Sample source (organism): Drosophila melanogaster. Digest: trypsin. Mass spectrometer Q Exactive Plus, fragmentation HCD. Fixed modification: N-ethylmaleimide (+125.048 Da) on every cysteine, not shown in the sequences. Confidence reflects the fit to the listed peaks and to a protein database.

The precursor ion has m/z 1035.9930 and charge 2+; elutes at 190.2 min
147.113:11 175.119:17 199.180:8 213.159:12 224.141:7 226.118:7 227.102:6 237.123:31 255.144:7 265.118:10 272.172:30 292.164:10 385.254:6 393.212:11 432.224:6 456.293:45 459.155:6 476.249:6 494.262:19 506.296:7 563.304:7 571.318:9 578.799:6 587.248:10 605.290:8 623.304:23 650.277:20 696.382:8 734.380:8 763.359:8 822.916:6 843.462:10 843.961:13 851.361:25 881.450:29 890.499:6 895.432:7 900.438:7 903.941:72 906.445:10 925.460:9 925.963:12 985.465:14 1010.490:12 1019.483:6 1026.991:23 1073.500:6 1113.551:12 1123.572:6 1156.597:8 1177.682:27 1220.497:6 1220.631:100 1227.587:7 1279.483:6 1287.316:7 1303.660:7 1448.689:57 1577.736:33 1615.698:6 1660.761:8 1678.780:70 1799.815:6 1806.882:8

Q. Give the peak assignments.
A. 175.119 is y1 +R, 272.172 is y2 +P, 385.254 is y3 +L, 456.293 is y4 +A, 571.318 is y5 +D, 734.380 is y6 +Y, 881.450 is y7 +F, 1010.490 is y8 +E, 1123.572 is y9 +L, 1220.631 is y10 +P, 1448.689 is y11 +C, 1577.736 is y12 +E, 1678.780 is y13 +T, 1806.882 is y14 +K, 903.941 is y14^2, 985.465 is y15^2 +Y, 265.118 is b2 +TY, 393.212 is b3 +K, 494.262 is b4 +T, 623.304 is b5 +E, 851.361 is b6 +C, 1615.698 is b12, 1799.815 is b14 +AL, 255.144 is y2-NH3, 1660.761 is y13-H2O, 895.432 is y14-NH3^2, 476.249 is b4-H2O, 605.290 is b5-H2O, 237.123 is a2, 1026.991 is precursor-H2O^2, 292.164 is internal YK, 459.155 is internal TEC, 587.248 is internal KTEC

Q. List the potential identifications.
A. TYKTECPLEFYDALPR (0.99)

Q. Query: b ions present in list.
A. b2, b3, b4, b5, b6, b12 and b14.